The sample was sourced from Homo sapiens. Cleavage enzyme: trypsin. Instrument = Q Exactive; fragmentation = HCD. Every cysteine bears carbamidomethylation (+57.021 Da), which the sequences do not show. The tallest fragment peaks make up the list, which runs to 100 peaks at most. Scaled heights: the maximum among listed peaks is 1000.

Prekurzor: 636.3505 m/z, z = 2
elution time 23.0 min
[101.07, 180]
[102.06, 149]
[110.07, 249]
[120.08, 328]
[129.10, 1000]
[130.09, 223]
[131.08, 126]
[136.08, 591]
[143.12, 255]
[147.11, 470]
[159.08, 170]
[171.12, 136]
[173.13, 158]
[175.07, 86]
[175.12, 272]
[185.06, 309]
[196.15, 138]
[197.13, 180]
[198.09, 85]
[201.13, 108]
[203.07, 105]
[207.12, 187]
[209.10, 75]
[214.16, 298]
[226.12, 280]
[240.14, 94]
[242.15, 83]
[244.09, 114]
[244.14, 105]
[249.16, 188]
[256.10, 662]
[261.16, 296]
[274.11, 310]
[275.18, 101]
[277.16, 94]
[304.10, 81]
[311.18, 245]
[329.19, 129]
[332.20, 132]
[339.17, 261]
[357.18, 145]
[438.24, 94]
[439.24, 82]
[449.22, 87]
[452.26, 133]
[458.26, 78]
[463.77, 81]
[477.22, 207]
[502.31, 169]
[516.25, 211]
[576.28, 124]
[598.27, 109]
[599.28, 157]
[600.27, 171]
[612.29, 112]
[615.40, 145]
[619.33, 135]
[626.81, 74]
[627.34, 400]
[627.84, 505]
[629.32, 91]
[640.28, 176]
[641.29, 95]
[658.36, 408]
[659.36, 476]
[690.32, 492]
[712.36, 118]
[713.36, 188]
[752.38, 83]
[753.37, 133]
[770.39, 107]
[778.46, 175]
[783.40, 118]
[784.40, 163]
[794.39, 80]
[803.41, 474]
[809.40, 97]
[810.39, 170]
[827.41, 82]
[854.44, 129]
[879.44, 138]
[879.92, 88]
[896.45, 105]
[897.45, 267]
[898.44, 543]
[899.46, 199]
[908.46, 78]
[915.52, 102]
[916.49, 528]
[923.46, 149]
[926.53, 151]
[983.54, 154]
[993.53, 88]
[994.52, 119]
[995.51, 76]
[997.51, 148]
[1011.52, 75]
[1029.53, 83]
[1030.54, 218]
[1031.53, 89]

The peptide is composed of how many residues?
Peptide length = 11 residues.

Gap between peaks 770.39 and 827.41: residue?
The gap comes to 57.02. The residue that fits is glycine (G), residue mass 57.02.

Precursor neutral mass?
Multiplying (m/z − 1.00728) by 2 gives a neutral mass of 1270.686 Da.

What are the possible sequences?
QIDHYLGLANK (prob. 99%)

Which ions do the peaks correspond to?
129.10 y1-H2O | 136.08 imm Y | 627.84 parent-NH3^2 | 147.11 y1 | 627.34 parent-H2O^2 | 214.16 a2 | 261.16 y2 | 339.17 b3-H2O | 110.07 imm H | 130.09 y1-NH3 | 1030.54 y9 | 477.22 b4-NH3 | 101.07 a1 | 640.28 b5-NH3 | 778.46 y7 | 810.39 b7-NH3 | 983.54 a9 | 923.46 b8-NH3 | 357.18 b3 | 753.37 b6-NH3 | 332.20 y3 | 329.19 a3 | 770.39 b6 | 915.52 y8 | 809.40 b7-H2O | 993.53 b9-H2O | 242.15 b2 | 752.38 b6-H2O | 827.41 b7 | 458.26 y8^2 | 1011.52 b9

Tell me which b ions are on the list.
b2, b3, b6, b7 and b9.

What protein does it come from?
Reticulon-4 (RTN4, Q9NQC3), residues 1161 to 1171.

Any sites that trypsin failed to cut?
No missed cleavages.

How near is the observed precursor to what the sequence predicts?
Calculated m/z: 636.3408; error: +15.3 ppm.